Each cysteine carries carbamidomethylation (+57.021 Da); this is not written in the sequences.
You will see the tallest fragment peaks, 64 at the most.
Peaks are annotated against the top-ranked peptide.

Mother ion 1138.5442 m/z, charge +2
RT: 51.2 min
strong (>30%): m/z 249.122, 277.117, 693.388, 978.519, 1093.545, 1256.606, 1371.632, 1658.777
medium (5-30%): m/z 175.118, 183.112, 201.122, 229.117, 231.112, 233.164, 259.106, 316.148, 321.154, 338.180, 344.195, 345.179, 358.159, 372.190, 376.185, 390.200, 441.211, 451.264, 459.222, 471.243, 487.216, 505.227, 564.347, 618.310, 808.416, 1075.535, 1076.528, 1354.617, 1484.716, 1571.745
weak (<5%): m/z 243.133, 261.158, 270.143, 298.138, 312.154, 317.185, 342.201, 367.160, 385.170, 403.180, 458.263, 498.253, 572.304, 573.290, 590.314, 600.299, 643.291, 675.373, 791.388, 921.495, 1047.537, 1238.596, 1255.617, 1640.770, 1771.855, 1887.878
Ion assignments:
175.118 → y1 +R
338.180 → y2 +Y
451.264 → y3 +I
564.347 → y4 +L
693.388 → y5 +E
808.416 → y6 +D
921.495 → y7 +L
978.519 → y8 +G
1093.545 → y9 +N[Deamidated]
1256.606 → y10 +Y
1371.632 → y11 +D
1484.716 → y12 +I
1571.745 → y13 +S
1658.777 → y14 +S
1771.855 → y15 +I
277.117 → b2 +EF
390.200 → b3 +L
505.227 → b4 +D
618.310 → b5 +I
321.154 → y2-17
675.373 → y5-18
791.388 → y6-17
1075.535 → y9-18
1076.528 → y9-17
1238.596 → y10-18
1354.617 → y11-17
1640.770 → y14-18
259.106 → b2-18
372.190 → b3-18
487.216 → b4-18
600.299 → b5-18
249.122 → a2
590.314 → a5
183.112 → internal-IS-18
201.122 → internal-IS
229.117 → internal-LD
233.164 → internal-FL-28
243.133 → internal-EL
261.158 → internal-FL
298.138 → internal-DIS-18
316.148 → internal-DIS
342.201 → internal-LDI
358.159 → internal-LDE
376.185 → internal-FLD
403.180 → internal-DISS
471.243 → internal-LDEL
Proposed peptide: EFLDISSIDYN[Deamidated]GLDELIYR
Probability: 99%
Modifications: deamidation on N11
Theoretical neutral mass: 2275.0896 Da
Precursor error: -6.9 ppm
Matched intensity: 89%
Bond coverage: 17 of 18
Protein match: 3-dehydroquinate synthase (Fjoh_2812, A5FG37)
Location: 194-212
Observed mass: 2275.074 Da
Stretches of unproven order: E1-F2

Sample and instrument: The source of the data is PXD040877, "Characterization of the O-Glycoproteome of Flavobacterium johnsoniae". The sample derives from Flavobacterium johnsoniae UW101. Proteins were subjected to digestion with trypsin. Mass spectrometer: Orbitrap Fusion Lumos.